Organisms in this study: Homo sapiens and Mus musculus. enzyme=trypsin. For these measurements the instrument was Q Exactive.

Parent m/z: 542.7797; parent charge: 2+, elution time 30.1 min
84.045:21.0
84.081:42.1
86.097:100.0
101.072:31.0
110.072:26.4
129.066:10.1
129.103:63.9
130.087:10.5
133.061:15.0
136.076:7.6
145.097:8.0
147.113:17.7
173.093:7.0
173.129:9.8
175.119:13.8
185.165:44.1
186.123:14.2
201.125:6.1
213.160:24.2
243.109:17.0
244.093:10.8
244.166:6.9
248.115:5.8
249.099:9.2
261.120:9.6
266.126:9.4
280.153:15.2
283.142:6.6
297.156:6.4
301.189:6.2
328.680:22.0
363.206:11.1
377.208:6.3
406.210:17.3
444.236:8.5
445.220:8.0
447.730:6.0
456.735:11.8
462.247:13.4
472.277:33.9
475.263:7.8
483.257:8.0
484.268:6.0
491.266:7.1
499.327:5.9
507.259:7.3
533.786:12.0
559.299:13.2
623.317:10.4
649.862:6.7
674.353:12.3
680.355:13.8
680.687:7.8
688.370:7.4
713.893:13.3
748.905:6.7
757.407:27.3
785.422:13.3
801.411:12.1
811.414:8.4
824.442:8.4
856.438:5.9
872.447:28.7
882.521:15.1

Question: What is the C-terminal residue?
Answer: K = lysine.

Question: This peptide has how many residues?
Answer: It contains 10 residues.

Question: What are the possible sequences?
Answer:
* ATTHEIMGPK | high

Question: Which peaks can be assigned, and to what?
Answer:
- 147.113: y1+
- 244.166: y2+
- 301.189: y3+
- 674.353: y6+
- 811.414: y7+
- 406.210: y7++
- 456.735: y8++
- 507.259: y9++
- 173.093: b2+
- 129.103: y1-H2O+
- 130.087: y1-NH3+
- 328.680: y6-H2O++
- 447.730: y8-H2O++
- 145.097: a2+
- 84.045: Imm-E-H2O
- 84.081: Imm-K-NH3
- 86.097: Imm-L/I
- 110.072: Imm-H

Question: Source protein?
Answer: Phosphatidylinositol-binding clathrin assembly protein (PICALM, Q13492, Homo sapiens), residues 29 to 38 (shared; other genes: 1).

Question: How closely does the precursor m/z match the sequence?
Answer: Computed m/z 542.7764, giving +6.0 ppm error.

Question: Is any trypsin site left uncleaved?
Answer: No site was missed.